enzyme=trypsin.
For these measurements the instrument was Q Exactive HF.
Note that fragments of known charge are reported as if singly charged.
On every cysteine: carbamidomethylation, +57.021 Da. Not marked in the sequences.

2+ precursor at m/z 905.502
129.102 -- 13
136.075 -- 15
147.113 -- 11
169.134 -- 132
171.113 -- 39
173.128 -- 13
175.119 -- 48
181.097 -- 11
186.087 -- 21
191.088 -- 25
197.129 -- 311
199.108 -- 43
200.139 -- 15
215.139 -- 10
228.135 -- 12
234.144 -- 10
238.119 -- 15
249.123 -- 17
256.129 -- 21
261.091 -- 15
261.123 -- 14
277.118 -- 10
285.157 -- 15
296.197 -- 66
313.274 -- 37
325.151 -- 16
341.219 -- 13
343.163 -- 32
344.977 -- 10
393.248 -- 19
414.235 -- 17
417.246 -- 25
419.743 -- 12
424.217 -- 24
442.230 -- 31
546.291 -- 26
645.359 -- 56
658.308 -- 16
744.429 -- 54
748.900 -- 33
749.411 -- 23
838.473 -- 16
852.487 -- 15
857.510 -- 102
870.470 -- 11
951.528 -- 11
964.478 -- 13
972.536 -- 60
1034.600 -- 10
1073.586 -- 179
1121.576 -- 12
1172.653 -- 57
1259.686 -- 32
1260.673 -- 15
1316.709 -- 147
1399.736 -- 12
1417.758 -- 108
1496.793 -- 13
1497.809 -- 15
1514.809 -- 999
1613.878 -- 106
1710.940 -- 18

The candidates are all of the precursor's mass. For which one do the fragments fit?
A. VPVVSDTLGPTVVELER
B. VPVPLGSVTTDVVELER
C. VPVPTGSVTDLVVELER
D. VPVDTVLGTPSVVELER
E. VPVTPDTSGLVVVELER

Choose C, VPVPTGSVTDLVVELER.

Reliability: very high, 99%
Labelled peaks: {"a2": 169.134, "int PT-CO": 171.113, "y1": 175.119, "int PT-H2O": 181.097, "b2": 197.129, "int PT": 199.108, "int PTG-H2O": 238.119, "int PTG": 256.129, "b3": 296.197, "int PTGS": 343.163, "b4": 393.248, "y3": 417.246, "int PTGSV": 442.230, "y4": 546.291, "y5": 645.359, "y6": 744.429, "y14-H2O++": 748.900, "b9": 838.473, "y7": 857.510, "y8": 972.536, "y9": 1073.586, "y10": 1172.653, "y11": 1259.686, "y12": 1316.709, "y13-H2O": 1399.736, "y13": 1417.758, "y14-H2O": 1496.793, "y14": 1514.809, "y15": 1613.878, "y16": 1710.940}